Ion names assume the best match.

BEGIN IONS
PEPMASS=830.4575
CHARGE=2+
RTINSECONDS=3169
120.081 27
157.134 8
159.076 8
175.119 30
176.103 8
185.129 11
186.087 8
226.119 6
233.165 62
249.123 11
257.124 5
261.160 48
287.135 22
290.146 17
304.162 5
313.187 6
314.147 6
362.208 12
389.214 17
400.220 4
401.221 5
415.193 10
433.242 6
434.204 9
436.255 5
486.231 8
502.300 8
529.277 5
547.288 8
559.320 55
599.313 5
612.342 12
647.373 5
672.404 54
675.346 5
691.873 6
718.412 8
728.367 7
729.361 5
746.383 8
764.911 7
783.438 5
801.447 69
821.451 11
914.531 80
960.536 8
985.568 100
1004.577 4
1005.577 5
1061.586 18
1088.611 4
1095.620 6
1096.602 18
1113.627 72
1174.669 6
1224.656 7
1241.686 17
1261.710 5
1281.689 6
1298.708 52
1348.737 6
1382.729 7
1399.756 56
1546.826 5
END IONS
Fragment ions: 175.119: y1, 290.146: y2, 389.214: y3, 502.300: y4, 559.320: y5, 672.404: y6, 801.447: y7, 914.531: y8, 985.568: y9, 1113.627: y10, 1241.686: y11, 1298.708: y12, 1399.756: y13, 1546.826: y14, 261.160: b2, 362.208: b3, 547.288: b5, 675.346: b6, 746.383: b7, 783.438: y7-18, 1095.620: y10-18, 1096.602: y10-17, 1224.656: y11-17, 612.342: y11-18^2, 1281.689: y12-17, 1382.729: y13-17, 691.873: y13-17^2, 764.911: y14-18^2, 529.277: b5-18, 728.367: b7-18, 729.361: b7-17, 233.165: a2, 821.451: precursor-18^2, 157.134: int. AL-28, 159.076: int. TG, 185.129: int. AL, 186.087: int. GQ, 249.123: int. FT, 257.124: int. QQ, 287.135: int. TGQ, 313.187: int. QAL, 314.147: int. GQQ, 415.193: int. TGQQ, 434.204: int. FTGQ, 120.081: immonium F
Assignment: IFTGQQALELGLVDR
ID confidence: almost certain
Elemental formula: C74H122N20O23; Calculated monoisotopic mass: 1658.8992 Da; Bond coverage: 14 of 14; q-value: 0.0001; From protein: Putative protease slr0021 (slr0021, Q55682)

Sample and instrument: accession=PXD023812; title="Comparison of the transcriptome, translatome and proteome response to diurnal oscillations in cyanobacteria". This sample is of Synechocystis sp. PCC 6803 substr. GT-I origin. Recorded for this sample: strain: PCC 6803 substrain GT-I; material: cells; medium: BG-11; setting: turbidostat photobioreactor, artificial day-night light regime, 7% CO2. The sample was digested using trypsin. Mass spectrometer: Q Exactive HF. Fragmentation method: HCD.